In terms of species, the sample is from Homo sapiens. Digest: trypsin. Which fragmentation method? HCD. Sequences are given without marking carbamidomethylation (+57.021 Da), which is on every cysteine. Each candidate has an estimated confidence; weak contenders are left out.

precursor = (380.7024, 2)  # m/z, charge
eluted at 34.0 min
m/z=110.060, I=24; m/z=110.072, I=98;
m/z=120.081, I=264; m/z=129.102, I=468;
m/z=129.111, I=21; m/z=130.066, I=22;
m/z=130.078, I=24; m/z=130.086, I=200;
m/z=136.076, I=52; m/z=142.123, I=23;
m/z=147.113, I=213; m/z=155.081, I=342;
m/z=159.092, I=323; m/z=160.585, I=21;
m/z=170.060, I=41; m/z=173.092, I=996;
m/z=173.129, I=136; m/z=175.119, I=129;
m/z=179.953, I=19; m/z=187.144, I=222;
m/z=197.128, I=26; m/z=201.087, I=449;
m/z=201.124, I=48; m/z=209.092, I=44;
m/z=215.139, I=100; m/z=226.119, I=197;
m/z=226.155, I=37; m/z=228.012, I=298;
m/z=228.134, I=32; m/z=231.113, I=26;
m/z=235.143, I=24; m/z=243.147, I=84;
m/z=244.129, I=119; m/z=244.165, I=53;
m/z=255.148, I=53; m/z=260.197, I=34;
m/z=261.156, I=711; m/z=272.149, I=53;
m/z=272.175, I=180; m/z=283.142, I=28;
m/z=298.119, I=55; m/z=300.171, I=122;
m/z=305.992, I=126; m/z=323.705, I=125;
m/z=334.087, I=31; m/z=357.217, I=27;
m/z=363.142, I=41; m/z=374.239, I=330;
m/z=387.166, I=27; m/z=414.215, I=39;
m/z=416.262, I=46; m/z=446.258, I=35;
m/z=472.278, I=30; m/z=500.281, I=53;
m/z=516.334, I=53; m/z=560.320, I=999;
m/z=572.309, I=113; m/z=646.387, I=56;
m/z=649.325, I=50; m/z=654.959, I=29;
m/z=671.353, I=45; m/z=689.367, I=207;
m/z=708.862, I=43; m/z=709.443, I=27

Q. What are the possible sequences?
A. {"AEWLNK": "98%"}

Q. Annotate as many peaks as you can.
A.
- y4, 560.32
- a2, 173.09
- y2, 261.16
- y1-H2O, 129.10
- b2, 201.09
- y3, 374.24
- imm(W), 159.09
- y1, 147.11
- y5, 689.37
- y1-NH3, 130.09
- int(WL-CO), 272.18
- int(WL), 300.17
- y2-NH3, 244.13
- y2-H2O, 243.15
- y4-NH3^2, 272.15
- y5-H2O, 671.35
- int(WLN), 414.22
- int(LN), 228.13
- y3-NH3, 357.22
- b3, 387.17

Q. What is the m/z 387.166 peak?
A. Assignment for m/z 387.166: b3, i.e. the first 3 residues (AEW), charge 1+.